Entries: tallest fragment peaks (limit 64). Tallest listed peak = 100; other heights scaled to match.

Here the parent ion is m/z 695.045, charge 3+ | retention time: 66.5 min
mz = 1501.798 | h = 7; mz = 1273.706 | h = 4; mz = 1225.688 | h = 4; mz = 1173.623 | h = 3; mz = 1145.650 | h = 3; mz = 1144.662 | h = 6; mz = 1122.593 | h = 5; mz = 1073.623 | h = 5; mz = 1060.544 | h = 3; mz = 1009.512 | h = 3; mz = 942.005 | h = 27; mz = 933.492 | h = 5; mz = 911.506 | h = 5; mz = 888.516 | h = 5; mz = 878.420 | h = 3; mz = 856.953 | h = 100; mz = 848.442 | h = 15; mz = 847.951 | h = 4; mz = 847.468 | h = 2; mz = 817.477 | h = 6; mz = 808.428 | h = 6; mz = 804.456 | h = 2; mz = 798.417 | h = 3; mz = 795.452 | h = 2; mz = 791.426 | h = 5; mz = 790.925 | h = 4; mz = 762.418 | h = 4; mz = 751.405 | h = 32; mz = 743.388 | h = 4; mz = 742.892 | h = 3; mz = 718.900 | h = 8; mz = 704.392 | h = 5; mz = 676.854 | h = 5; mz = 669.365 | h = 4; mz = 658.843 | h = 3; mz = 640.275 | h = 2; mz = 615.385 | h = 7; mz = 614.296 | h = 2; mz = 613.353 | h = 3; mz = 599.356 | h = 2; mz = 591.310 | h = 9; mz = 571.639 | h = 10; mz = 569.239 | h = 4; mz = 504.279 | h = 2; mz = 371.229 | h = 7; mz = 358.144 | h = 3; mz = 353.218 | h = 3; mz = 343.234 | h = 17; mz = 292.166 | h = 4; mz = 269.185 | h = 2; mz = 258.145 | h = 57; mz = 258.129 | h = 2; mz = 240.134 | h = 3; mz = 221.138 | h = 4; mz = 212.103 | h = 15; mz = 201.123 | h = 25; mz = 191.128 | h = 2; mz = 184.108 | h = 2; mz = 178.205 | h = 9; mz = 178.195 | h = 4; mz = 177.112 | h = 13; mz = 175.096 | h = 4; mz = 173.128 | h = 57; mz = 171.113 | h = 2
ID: SIGLPNPMEAGKALISKVSGN (prob. 0.75); else SIGLPNPMEAGKALLSKVSGN (prob. 0.20)
Observed mass: 2082.113 Da
Fragment ions under the best match: 504.279 y5+; 591.310 y6+; 704.392 y7+; 817.477 y8+; 888.516 y9+; 1073.623 y11+; 1144.662 y12+; 1273.706 y13+; 1501.798 y15+; 751.405 y15++; 808.428 y16++; 856.953 y17++; 942.005 y19++; 201.123 b2+; 258.145 b3+; 371.229 b4+; 742.892 y15-NH3++; 847.951 y17-H2O++; 848.442 y17-NH3++; 933.492 y19-NH3++; 240.134 b3-H2O+; 353.218 b4-H2O+; 173.128 a2+; 343.234 a4+; 171.113 internal IG; 184.108 internal PN-CO; 212.103 internal PN; 358.144 internal PME; 569.239 internal PNPME; 614.296 internal PMEAGK; 640.275 internal PNPMEA; 743.388 y15-NH3++ iso1

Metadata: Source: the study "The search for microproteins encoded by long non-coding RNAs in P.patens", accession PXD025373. Sample source (organism): Physcomitrium patens. Recorded for this sample: material: gametophore; extract: endogenous peptides. Digestion enzyme: none used. The fragmentation method was HCD, and the measurements were made on Q Exactive HF.